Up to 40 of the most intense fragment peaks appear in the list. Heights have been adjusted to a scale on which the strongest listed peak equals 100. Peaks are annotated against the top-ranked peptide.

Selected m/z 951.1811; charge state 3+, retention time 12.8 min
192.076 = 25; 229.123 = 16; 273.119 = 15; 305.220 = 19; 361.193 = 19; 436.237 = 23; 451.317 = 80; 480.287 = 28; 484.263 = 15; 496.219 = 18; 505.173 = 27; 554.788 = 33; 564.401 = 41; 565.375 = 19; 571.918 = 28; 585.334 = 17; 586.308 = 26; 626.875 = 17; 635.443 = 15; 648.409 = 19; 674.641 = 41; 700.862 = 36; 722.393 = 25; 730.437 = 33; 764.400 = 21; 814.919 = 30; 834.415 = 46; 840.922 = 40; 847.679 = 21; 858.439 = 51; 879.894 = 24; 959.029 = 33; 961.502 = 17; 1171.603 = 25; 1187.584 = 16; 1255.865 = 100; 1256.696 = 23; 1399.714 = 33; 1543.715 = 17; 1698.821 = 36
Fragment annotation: 451.317: y1, 564.401: y2, 586.308: b7^2, 635.443: y3, 764.400: b10^2, 814.919: b11^2, 858.439: b12^2, 1171.603: b7, 1187.584: y19-NH3^2, 1399.714: b9, 1698.821: b12-NH3
Leading candidate: [TMTpro]-RVDDFSFIDQTSVLDSSALK[TMTpro] [0.90]
Mods: a TMTpro tag on the N-terminus and a TMTpro tag on K20; Matched intensity: 32%; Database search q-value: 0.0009; Source protein: Uncharacterized protein KIAA1671 (KIAA1671, Q9BY89); Organism: Homo sapiens; Precursor neutral mass: 2850.521 Da; Stretches of unproven order: R1-F7, I8-D9, V13-S17

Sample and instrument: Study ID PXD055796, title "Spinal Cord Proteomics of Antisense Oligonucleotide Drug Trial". The sample was taken from Homo sapiens. Recorded for this sample: run type: fraction series; material: spinal cord tissue; extract: high-pH reversed-phase peptide fraction; fraction: 86. Enzymatic digestion was performed using trypsin. Setup: Orbitrap Astral, HCD.